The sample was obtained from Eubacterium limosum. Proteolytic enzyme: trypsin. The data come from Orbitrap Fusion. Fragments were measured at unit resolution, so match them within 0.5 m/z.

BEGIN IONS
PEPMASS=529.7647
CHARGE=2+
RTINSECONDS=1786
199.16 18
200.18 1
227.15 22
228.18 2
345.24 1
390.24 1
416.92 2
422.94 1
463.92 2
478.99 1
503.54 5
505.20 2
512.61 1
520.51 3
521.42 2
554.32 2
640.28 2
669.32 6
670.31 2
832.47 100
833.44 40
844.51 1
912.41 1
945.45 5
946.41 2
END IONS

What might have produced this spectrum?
{"ILYDFMEK": "99%"}

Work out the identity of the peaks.
* 199.16 = a2
* 227.15 = b2
* 554.32 = y4
* 669.32 = y5
* 670.31 = y5 iso1
* 832.47 = y6
* 833.44 = y6 iso1
* 912.41 = b7
* 945.45 = y7
* 946.41 = y7 iso1

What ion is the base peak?
The peak at m/z 832.47 is y6: the last 6 residues (YDFMEK), charge 1+.

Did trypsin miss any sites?
The peptide contains none.